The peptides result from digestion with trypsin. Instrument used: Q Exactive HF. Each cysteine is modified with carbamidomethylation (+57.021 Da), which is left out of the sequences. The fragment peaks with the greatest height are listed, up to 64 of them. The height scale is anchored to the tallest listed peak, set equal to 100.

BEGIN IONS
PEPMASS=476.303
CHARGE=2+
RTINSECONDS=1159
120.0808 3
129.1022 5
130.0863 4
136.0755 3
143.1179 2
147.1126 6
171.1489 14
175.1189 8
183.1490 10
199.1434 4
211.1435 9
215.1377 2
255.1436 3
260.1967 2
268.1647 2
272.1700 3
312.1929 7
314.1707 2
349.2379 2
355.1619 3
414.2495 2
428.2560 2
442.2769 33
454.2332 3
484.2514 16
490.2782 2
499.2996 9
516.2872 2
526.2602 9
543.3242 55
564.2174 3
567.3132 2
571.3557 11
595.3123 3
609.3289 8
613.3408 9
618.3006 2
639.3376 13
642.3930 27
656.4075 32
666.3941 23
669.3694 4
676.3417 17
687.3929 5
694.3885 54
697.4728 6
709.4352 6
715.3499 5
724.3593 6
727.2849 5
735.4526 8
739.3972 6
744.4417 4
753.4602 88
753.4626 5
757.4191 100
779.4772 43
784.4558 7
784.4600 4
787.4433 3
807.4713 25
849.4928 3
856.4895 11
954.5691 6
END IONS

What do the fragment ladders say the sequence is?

A precursor at m/z 476.303 with charge 2+ means a neutral mass of 950.591 Da.

y ladder from the C-terminus, baseline water + proton = 19.018:
y1 175.1189: +156.1011 = R
y(n) 442.2769: +267.1580 = a gap (residues unknown)
y(n) 543.3242: +101.0473 = T
y(n) 656.4075: +113.0833 = L/I
y(n) 753.4626: +97.0551 = P
From the last y ion to the whole peptide (MH+): 198.14 = a gap consistent with V + V

Reading, N- to C-terminus: [198.14 Da]PLT[267.1580 Da]R (unresolved stretches are given as masses). L is written for L/I.

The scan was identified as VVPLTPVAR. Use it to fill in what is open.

- VV: calculated 198.137, observed 198.14
- PVA: calculated 267.158, observed 267.1580
Total: 950.591 Da calculated, 950.591 Da from the precursor.

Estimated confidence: 99%
Interpreted peaks: 171.15 a(2); 175.12 y(1); 199.14 b(2); 268.16 int. PVA; 312.19 int. PLT; 442.28 y(4); 543.32 y(5); 656.41 y(6); 735.45 y(7)-H2O; 753.46 y(7)